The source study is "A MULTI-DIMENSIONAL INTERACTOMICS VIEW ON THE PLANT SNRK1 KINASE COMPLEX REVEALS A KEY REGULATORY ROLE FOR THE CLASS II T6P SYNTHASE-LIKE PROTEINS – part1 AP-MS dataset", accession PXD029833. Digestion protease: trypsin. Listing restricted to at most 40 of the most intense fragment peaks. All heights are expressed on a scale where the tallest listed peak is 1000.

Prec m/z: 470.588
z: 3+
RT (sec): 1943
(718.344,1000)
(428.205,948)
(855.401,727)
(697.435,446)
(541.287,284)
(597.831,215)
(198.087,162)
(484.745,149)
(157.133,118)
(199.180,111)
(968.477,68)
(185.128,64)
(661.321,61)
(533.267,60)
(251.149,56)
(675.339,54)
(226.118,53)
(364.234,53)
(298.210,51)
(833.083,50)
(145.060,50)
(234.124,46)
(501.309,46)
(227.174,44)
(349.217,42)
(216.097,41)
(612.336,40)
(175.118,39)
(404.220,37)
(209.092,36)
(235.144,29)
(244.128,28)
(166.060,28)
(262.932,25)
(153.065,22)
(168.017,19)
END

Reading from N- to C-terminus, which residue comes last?
R = arginine.

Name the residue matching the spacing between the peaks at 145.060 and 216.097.
A gap of 71.037 fits alanine (A), residue mass 71.037.

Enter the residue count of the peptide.
13 amino acid residues.

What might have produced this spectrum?
GSAILIHGQEQTR
How sure: 99%

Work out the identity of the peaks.
175.118 y1, 404.220 y3, 533.267 y4, 661.321 y5, 718.344 y6, 855.401 y7, 428.205 y7++, 968.477 y8, 484.745 y8++, 541.287 y9++, 597.831 y10++, 145.060 b2, 216.097 b3, 198.087 b3-H2O, 157.133 internal AI-CO, 185.128 internal AI, 199.180 internal IL-CO, 227.174 internal IL, 251.149 internal IH, 298.210 internal AIL, 364.234 internal LIH

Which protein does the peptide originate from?
RNA helicase (AT9943_LOCUS11748, A0A5S9XEJ1), residues 458 to 470 (shared; other genes: 1).

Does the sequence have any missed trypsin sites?
No.

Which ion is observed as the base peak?
m/z 718.344 is due to y6, that is, the last 6 residues (GQEQTR), charge 1+.